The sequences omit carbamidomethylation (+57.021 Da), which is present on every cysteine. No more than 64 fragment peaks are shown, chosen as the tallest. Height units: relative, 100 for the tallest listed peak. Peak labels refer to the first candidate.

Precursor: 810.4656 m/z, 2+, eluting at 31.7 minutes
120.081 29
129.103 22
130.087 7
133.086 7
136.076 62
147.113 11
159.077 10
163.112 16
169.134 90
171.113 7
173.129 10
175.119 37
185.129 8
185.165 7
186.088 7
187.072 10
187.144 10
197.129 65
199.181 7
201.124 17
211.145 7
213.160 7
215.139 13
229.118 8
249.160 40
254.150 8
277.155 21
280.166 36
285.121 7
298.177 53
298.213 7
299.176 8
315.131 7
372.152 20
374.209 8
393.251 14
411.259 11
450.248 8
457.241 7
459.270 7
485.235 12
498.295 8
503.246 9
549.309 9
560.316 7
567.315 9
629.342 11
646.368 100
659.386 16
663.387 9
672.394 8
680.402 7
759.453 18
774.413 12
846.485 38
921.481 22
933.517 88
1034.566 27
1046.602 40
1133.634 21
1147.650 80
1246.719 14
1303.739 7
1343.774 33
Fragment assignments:
| m/z | ion |
|---|---|
| 175.12 | y1 +R |
| 450.25 | y3 +FQ |
| 646.37 | y5 +PV |
| 759.45 | y6 +I |
| 846.49 | y7 +S |
| 933.52 | y8 +S |
| 1046.60 | y9 +L |
| 1147.65 | y10 +T |
| 1246.72 | y11 +V |
| 1343.77 | y12 +P |
| 672.39 | y12 2+ |
| 277.16 | b2 +YL |
| 374.21 | b3 +P |
| 629.34 | y5-NH3 |
| 663.39 | y12-H2O 2+ |
| 249.16 | a2 |
| 169.13 | int(PV-CO) |
| 173.13 | int(VT-CO) |
| 187.14 | int(TL-CO) |
| 197.13 | int(PV) |
| 201.12 | int(VT) |
| 211.15 | int(LP) |
| 215.14 | int(TL) |
| 280.17 | int(PVT-H2O) |
| 298.18 | int(PVT) |
| 411.26 | int(LPVT) |
| 498.30 | int(PVTLS) |
| 120.08 | immonium F |
| 136.08 | immonium Y |
Putative peptide: YLPVTLSSIPVFQR (confident, 99%)
Modified residues: none
Formula: C77H122N18O20
Calculated monoisotopic mass: 1618.9083 Da
Precursor error: +5.2 ppm
Explained intensity: 72%
Bonds covered: 10 of 13
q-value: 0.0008
Precursor neutral mass: 1618.917 Da
Specificity: one end was not made by the enzyme
Order taken from the database: Y1-L2, P10-V11, F12-Q13

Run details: Organism of origin: Homo sapiens. The study sought proteins binding plasminogen activator inhibitor-1 (PAI-1, SERPINE1) in human pancreatic ductal adenocarcinoma cells. Flag-tagged PAI-1 was immunoprecipitated from Panc-1 cells, separated by gel with silver staining, and analysed by LC-MS/MS; EGFR emerged as a candidate binding partner. Sample details: strain: Panc-1; material: pancreatic ductal adenocarcinoma cells; treatment: pull-down with bait Flag-PAI-1; extract: anti-Flag immunoprecipitate. Proteins were cut into peptides with trypsin. Run on Q Exactive Plus, fragmented with HCD.